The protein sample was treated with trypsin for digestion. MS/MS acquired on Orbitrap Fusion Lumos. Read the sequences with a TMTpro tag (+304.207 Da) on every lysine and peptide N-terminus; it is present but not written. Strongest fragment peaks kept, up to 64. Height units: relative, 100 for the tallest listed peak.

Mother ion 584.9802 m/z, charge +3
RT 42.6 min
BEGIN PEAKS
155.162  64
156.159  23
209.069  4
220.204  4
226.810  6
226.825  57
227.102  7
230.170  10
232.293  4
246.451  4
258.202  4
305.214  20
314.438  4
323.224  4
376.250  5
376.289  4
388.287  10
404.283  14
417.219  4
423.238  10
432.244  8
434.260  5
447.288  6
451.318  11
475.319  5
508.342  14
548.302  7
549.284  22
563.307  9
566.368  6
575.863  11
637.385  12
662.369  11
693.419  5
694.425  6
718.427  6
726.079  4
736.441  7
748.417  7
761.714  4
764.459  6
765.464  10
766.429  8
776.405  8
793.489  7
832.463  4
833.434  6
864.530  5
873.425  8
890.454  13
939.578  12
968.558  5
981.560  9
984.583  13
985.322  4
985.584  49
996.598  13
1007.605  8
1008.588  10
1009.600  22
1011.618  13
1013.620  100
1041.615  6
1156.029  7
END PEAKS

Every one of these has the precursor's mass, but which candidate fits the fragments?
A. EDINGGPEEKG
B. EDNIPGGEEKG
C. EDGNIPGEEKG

Answer: A, EDINGGPEEKG.

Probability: 0.99
Fragment ions: tag ion 305.214, y5-H2O++ 423.238, y5++ 432.244, b1 434.260, y2 508.342, b2 549.284, y3 637.385, b3 662.369, y4-H2O 748.417, y4 766.429, b4 776.405, b5 833.434, b6-NH3 873.425, b6 890.454